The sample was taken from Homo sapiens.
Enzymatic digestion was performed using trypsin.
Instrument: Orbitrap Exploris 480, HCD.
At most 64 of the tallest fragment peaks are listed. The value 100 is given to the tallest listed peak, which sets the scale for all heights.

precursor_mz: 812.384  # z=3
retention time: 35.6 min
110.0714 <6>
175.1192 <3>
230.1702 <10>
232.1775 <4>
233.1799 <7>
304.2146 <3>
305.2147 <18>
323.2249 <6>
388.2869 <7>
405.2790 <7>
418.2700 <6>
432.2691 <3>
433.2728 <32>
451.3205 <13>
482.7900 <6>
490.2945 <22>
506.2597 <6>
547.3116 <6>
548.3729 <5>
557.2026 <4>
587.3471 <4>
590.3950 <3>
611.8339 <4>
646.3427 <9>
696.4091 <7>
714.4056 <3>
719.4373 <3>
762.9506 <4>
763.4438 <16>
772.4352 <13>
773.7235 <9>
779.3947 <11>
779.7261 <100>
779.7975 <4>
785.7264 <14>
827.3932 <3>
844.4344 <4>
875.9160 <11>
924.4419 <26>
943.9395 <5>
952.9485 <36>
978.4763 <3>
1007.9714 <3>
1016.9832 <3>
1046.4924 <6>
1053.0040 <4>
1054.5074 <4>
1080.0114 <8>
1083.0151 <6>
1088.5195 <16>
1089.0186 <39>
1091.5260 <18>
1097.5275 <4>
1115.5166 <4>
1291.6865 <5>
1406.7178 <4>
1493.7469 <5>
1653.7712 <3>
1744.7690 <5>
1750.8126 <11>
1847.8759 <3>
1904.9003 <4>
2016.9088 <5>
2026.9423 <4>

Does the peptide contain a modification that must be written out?
Yes, namely a TMTpro tag on the N-terminus, carbamidomethylation on C5, phosphorylation on S8 and a TMTpro tag on K15.

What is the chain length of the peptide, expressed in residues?
It contains 15 residues.

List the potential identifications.
(+304.21)-QGPPC(+57.02)SDS(+79.97)EEEVERK(+304.21)
Confidence: very high, 99%

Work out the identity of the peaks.
y2^2+ 304.2146, intact tag 305.2147, a1 405.2790, y4^2+ 418.2700, b1 433.2728, y1 451.3205, y5^2+ 482.7900, b2 490.2945, y6^2+ 547.3116, int PPC(+57.02)SD 557.2026, b3 587.3471, y2-NH3 590.3950, y7^2+ 611.8339, y8-H3PO4^2+ 646.3427, y3-NH3 719.4373, p-H3PO4^3+ 779.7261, b5 844.4344, y12-H3PO4^2+ 875.9160, y13-H3PO4^2+ 924.4419, y14-H3PO4^2+ 952.9485, b7 1046.4924, b8-H3PO4 1115.5166, y8-H3PO4 1291.6865, y9-H3PO4 1406.7178, y10-H3PO4 1493.7469, y11-H3PO4 1653.7712, y12-H3PO4 1750.8126, y13-H3PO4 1847.8759, y14-H3PO4 1904.9003

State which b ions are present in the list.
b1, b2, b3, b5 and b7.

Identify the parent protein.
Ribosomal RNA-processing protein 8 (RRP8, O43159), residues 99 to 113.

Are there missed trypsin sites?
It contains 1, located after R14.

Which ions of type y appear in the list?
y1, y2, y4, y5, y6 and y7.